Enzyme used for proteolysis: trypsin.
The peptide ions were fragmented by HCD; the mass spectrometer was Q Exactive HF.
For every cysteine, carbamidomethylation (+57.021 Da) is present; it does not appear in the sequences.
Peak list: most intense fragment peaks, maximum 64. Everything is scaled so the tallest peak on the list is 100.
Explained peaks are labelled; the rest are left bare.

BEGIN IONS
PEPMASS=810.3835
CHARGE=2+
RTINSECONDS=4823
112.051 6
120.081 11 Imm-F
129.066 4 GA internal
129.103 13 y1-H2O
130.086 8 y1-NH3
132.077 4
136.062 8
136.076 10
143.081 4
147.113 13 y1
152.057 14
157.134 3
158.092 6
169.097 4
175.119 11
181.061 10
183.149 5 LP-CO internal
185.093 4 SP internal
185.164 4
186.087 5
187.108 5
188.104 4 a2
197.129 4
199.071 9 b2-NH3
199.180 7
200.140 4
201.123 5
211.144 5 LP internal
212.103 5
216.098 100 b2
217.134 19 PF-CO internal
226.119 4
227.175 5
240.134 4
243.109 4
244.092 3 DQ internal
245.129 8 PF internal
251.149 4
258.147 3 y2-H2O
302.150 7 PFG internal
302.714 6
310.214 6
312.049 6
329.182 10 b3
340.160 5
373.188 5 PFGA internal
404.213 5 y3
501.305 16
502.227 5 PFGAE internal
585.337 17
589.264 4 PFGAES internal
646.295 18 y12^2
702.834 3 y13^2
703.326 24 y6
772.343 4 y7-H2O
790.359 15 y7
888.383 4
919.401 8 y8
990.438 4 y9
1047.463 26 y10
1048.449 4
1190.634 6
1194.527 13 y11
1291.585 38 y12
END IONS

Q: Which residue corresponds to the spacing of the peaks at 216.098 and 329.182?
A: The separation is 113.084, consistent with leucine or isoleucine (L/I) at residue mass 113.084.

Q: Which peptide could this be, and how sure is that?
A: SQLPFGAESPSDQEK 0.99